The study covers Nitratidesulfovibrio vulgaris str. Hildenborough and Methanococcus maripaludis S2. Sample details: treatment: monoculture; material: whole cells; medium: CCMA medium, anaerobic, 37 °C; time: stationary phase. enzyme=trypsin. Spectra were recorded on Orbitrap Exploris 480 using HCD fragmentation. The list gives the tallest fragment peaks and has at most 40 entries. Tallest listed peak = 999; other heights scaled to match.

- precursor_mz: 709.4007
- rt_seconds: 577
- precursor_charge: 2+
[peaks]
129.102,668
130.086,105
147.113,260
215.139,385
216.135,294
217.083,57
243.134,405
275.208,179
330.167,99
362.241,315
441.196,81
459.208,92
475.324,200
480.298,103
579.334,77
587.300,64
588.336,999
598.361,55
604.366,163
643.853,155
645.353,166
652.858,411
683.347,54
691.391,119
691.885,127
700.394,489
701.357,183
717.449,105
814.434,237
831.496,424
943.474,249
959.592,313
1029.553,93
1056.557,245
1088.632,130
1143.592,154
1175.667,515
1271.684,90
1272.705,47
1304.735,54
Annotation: 147.113 y1, 275.208 y2, 362.241 y3, 475.324 y4, 604.366 y5, 717.449 y6, 831.496 y7, 959.592 y8, 480.298 y8 2+, 1088.632 y9, 1175.667 y10, 588.336 y10 2+, 652.858 y11 2+, 243.134 b2, 330.167 b3, 459.208 b4, 587.300 b5, 814.434 b7, 943.474 b8, 1056.557 b9, 1143.592 b10, 1271.684 b11, 129.102 y1-H2O, 130.086 y1-NH3, 579.334 y10-H2O 2+, 643.853 y11-H2O 2+, 441.196 b4-H2O, 215.139 a2, 700.394 parent-H2O 2+, 216.135 int SK, 217.083 int ES
First choice: LESEKNIEISKK 0.50; alternatively IESEKNIEISKK 0.50
Leucine and isoleucine cannot be told apart here.